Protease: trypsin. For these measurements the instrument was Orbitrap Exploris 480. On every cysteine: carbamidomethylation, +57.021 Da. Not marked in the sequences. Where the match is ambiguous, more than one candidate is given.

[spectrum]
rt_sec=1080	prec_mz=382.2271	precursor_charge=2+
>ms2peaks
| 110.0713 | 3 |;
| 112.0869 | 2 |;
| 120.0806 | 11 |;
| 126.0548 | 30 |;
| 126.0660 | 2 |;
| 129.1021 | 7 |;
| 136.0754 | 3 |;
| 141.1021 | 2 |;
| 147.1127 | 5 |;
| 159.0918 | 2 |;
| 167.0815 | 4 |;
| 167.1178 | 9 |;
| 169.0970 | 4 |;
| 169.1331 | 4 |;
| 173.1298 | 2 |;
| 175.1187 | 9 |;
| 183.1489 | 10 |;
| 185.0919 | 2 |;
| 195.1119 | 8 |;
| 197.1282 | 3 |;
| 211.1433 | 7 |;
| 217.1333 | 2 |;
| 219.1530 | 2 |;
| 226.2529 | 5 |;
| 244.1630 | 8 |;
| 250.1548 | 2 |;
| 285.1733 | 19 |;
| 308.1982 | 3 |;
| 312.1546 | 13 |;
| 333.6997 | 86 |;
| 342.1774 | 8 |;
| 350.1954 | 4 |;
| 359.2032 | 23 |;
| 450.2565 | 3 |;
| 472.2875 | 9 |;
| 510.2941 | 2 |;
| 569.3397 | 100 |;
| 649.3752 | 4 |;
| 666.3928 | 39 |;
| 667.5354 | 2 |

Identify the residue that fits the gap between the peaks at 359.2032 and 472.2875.
Here the gap is 113.0843, a match for leucine or isoleucine (L/I) with its residue mass of 113.0841.

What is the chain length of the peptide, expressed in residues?
It contains 7 residues.

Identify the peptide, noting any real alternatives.
PPPLPSR (prob. 99%)

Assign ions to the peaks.
R-NH3 immonium (112.0869), int PS-H2O (167.0815), a2 (167.1178), y1 (175.1187), int PL-CO (183.1489), int PS (185.0919), b2 (195.1119), int PL (211.1433), y5++ (285.1733), int PPL (308.1982), y6++ (333.6997), y3-NH3 (342.1774), y3 (359.2032), y4 (472.2875), y5 (569.3397), y6 (666.3928)

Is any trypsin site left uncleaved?
No missed sites.

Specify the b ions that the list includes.
b2.

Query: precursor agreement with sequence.
With a calculated m/z of 382.2267, the error comes to +1.1 ppm.